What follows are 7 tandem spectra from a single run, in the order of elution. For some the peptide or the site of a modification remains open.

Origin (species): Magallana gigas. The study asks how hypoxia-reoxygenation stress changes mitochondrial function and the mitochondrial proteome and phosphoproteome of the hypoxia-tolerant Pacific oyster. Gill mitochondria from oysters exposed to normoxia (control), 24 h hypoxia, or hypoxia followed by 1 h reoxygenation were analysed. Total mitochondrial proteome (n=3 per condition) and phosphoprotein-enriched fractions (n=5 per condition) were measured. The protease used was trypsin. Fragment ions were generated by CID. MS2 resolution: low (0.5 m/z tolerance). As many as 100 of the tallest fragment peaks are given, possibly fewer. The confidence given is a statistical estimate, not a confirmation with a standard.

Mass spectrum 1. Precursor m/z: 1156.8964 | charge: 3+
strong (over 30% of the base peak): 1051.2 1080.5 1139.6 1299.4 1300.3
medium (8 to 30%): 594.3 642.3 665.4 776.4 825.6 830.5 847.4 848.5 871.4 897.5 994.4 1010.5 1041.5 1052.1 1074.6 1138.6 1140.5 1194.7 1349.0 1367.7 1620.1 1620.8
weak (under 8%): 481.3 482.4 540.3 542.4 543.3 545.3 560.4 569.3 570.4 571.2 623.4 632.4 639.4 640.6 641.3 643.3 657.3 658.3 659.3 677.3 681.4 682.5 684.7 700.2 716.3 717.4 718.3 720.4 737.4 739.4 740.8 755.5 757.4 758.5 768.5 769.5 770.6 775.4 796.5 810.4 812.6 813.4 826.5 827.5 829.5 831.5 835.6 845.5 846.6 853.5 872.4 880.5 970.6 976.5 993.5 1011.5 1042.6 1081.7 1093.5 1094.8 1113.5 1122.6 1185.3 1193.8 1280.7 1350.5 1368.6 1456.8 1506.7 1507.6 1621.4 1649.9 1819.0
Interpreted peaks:
ion	m/z
y5	623.4
y26²⁺	1299.4
y27²⁺	1349.0
y29²⁺	1456.8
y32²⁺	1620.1
b8	871.4
b12	1280.7
b13	1367.7
b21²⁺	1051.2
b8-H2O	853.5
y20-NH3²⁺ or y20-H2O²⁺	994.4
y32³⁺ or y10-NH3	1080.5
b8+i	872.4
Interpretation: TQPETSQVPNPTSPPASVPNASPSATSQSPVHN[+0.9840]R, 45% / TQPETSQVPN[+0.9840]PTSPPASVPNASPSATSQSPVHNR, 15% / TQPETSQVPNPTSPPASVPNASPSATSQSPVHNR selected as M+1, 15% / anything else, 25%
Neutral mass: 3467.667 Da

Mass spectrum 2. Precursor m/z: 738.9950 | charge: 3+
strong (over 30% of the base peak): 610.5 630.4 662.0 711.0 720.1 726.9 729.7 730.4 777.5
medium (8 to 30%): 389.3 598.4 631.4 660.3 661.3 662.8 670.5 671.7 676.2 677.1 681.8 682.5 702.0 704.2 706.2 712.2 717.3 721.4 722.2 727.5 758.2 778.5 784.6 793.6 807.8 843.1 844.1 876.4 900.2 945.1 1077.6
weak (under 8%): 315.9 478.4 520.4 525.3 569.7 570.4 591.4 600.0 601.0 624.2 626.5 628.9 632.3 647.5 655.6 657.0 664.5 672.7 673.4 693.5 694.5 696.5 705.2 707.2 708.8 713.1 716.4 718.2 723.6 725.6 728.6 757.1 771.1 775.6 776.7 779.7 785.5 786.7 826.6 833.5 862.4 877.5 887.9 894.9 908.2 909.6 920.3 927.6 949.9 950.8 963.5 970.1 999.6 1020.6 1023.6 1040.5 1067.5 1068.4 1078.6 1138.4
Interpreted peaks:
ion	m/z
y5	630.4
y6	777.5
y7	876.4
y8	963.5
y9	1020.6
y10	1077.6
y16²⁺	900.2
b8	920.3
b9	1067.5
b10	1138.4
b11²⁺	598.4
b13²⁺	670.5
b14²⁺	720.1
b15²⁺	793.6
b13-H2O²⁺	661.3
b14-H2O²⁺	711.0
b15-H2O²⁺	784.6
y5+i	631.4
y6+i	778.5
y7+i	877.5
y10+i	1078.6
Interpretation: ADDDKC[+57.0215]QSFAGGSVFPQETR, 99%
Modified residues: carbamidomethylation on C6; Precursor mass error: -0.7 ppm; Bond coverage: 9 of 19; Neutral mass: 2213.963 Da

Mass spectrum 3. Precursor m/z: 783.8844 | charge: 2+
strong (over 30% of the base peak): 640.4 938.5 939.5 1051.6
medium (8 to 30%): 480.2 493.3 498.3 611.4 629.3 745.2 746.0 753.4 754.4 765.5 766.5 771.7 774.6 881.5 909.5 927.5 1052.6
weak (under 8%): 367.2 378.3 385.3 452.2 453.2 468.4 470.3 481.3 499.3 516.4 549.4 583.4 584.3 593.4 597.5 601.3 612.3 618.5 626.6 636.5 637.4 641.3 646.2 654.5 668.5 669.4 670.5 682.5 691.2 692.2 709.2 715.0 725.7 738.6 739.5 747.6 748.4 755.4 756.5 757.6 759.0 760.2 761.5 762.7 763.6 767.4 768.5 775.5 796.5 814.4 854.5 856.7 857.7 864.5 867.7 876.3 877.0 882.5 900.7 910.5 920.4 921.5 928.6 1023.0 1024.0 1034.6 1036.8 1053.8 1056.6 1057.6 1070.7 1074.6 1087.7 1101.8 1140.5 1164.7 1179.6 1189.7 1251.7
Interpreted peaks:
ion	m/z
y4	378.3
y5	493.3
y6	640.4
y7	753.4
y8	881.5
y9	938.5
y10	1051.6
y11	1164.7
y12	1251.7
b5	516.4
b6	629.3
b8	814.4
b9	927.5
b10	1074.6
b11	1189.7
y9-NH3	921.5
b5-H2O	498.3
b6-H2O	611.4
b8-H2O	796.5
b9-H2O	909.5
b10-H2O	1056.6
a6	601.3
b5-H2O+i	499.3
b6-H2O+i	612.3
y6+i	641.3
y7+i	754.4
y8+i	882.5
b9+i	928.6
y9+i	939.5
y10+i	1052.6
Interpretation: EGESLLGQIFN[+0.9840]GSSK, 99%
Modified residues: deamidation on N11; Precursor mass error: -2.0 ppm; Bond coverage: 9 of 14; Neutral mass: 1565.754 Da

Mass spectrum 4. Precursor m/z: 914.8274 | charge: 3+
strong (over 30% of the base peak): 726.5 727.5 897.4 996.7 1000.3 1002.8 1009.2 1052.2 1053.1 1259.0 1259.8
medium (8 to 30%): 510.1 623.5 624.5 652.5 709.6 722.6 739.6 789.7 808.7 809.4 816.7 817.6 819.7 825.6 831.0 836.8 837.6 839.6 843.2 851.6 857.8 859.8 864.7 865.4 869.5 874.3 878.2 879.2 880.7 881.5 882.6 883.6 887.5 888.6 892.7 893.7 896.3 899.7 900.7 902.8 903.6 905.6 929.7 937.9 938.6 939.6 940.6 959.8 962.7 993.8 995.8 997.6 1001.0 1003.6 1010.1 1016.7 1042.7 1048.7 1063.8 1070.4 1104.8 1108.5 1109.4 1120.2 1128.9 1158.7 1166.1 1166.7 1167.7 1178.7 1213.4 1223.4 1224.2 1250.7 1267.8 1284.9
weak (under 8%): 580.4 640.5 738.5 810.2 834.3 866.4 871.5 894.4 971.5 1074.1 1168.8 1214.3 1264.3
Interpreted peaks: none made
Interpretation: no confident match
Neutral mass: 2741.460 Da

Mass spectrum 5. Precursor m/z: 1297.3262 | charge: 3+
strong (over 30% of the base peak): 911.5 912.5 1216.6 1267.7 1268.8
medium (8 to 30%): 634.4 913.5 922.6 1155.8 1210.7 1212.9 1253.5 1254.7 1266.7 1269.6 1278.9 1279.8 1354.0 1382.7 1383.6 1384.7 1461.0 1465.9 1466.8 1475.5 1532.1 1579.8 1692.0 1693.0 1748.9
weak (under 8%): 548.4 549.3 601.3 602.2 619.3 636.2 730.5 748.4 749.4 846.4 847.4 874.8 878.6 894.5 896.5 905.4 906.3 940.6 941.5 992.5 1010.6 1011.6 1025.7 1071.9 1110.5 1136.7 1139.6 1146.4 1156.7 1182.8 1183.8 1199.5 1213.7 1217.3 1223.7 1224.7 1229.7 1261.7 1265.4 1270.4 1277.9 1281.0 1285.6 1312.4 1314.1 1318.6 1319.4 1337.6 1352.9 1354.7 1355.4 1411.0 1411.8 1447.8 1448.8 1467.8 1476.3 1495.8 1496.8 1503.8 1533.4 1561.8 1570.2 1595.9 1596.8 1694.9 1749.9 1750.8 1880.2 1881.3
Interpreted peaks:
ion	m/z
y9	992.5
y11	1210.7
y12	1267.7
y12²⁺	634.4
y13	1382.7
y14	1495.8
y14²⁺	748.4
y16	1692.0
y17	1748.9
y22²⁺	1155.8
y23²⁺	1212.9
y26²⁺	1354.0
y27²⁺	1411.0
y28²⁺	1475.5
y29²⁺	1532.1
y30²⁺	1595.9
y34³⁺	1216.6
b10	1182.8
b12	1352.9
b13	1465.9
b14	1579.8
b26²⁺	1383.6
b32²⁺	1694.9
b8-H2O	922.6
b13-H2O	1447.8
b14-H2O	1561.8
a8	912.5
b10+i	1183.8
y12+i	1268.8
b13+i	1466.8
y14+i	1496.8
y16+i	1693.0
y17+i	1749.9
Interpretation: ELPDEDKIELAVINPAYVMGPVIN[+0.9840]GSMSTSSEVVKR selected as M+1, 90%
Modified residues: deamidation on N24; Bond coverage: 18 of 35; Neutral mass: 3888.957 Da (M+1 peak)

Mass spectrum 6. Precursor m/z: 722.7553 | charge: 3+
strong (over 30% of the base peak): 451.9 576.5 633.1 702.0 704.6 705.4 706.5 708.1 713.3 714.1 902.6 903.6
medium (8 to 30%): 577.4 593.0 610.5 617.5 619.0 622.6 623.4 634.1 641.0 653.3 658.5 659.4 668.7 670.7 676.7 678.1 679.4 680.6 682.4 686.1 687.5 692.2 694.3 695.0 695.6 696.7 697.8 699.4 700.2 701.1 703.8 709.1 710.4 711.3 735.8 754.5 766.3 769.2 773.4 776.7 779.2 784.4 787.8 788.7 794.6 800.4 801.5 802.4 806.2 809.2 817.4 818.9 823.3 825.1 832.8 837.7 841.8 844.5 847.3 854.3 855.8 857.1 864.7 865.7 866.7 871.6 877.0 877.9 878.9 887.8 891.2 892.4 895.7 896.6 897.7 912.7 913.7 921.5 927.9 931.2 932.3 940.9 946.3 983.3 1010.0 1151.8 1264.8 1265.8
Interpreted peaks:
ion	m/z
y6	706.5
y8	902.6
y8²⁺	451.9
y12²⁺	687.5
b10	1151.8
b10²⁺	576.5
b11	1264.8
b11²⁺	633.1
b14²⁺	787.8
b15²⁺	823.3
b16²⁺	866.7
y8+i	903.6
b11+i	1265.8
Interpretation: IDLKPILD[+57.0215]EGIPVLASFLR, 30% / IDLKPILDE[+57.0215]GIPVLASFLR, 30% / anything else, 40%
Neutral mass: 2165.244 Da

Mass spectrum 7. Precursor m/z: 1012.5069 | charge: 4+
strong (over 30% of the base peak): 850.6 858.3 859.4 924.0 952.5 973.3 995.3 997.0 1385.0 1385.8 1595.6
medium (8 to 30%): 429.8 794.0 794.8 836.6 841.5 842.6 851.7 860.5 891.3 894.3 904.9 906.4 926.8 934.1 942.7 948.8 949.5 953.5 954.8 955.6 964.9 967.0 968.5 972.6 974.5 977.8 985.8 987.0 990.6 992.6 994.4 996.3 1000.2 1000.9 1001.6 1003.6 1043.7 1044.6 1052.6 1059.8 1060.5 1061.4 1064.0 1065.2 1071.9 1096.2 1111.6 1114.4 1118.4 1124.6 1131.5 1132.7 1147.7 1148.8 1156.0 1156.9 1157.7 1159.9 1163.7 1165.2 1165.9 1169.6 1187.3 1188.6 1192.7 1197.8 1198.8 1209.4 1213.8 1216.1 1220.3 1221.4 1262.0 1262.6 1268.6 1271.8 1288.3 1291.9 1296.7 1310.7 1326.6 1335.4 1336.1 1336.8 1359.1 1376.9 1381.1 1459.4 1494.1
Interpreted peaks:
ion	m/z
y8	858.3
y9	973.3
y10	1060.5
y11	1131.5
y24²⁺	1336.8
b22²⁺	1335.4
b23²⁺	1385.0
b25²⁺	1494.1
y21²⁺ or b19²⁺	1165.2
y8+i	859.4
y9+i	974.5
y11+i	1132.7
Interpretation: FNQPEYLQQIIETIPIYTHVLQVFASDPDDGNNAR selected as M+1, 75% / FN[+0.9840]QPEYLQQIIETIPIYTHVLQVFASDPDDGNNAR, 10% / anything else, 15%
Neutral mass: 4045.998 Da (M+1 peak)